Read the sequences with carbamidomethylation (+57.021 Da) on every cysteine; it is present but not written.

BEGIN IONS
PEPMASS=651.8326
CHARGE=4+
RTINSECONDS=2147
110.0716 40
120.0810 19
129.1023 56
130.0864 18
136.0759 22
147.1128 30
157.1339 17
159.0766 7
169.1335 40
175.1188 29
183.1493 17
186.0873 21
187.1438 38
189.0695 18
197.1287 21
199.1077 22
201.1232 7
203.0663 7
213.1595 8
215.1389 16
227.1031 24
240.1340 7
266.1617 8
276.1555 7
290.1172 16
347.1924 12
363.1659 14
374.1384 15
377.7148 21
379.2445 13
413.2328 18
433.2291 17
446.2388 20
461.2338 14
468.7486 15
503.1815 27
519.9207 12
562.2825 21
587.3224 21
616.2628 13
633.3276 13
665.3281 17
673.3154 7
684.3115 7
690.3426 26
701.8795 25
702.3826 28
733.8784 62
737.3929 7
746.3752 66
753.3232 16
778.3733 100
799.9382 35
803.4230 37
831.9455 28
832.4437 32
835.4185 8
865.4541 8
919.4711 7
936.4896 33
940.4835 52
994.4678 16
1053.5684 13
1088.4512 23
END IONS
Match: HKLVSDGQALPEM[Oxidation]EIHLQTNAEK (prob. 99%)
Modifications: oxidation on M13
Chemical formula: C111H182N32O38S
Theoretical neutral mass: 2603.3014 Da
Backbone bonds with an ion: 16 of 22
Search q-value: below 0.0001
Protein's organism: Homo sapiens
Order not fixed by the main ion series: H1-K2, V4-G7, P11-E12, M13-E14
Explained peaks: H immonium (110.07); y1-H2O (129.10); y1-NH3 (130.09); y1 (147.11); b2 (266.16); y2 (276.16); y3 (347.19); int(PEM[Oxidation]) (374.14); b3 (379.24); b8++ (433.23); y4 (461.23); b9++ (468.75); int(PEM[Oxidation]E) (503.18); y5 (562.28); int(PEM[Oxidation]EI) (616.26); y11-CH4SO++ (633.33); y11++ (665.33); y6-NH3 (673.32); y6 (690.34); b7 (737.39); y13-CH4SO++ (746.38); int(PEM[Oxidation]EIH) (753.32); y13++ (778.37); y7 (803.42); b8 (865.45); b9-NH3 (919.47); b9 (936.49); y8 (940.48); y9 (1053.57)

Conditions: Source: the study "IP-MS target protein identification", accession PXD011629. The peptides come from proteins digested with trypsin. Dissociation method: HCD.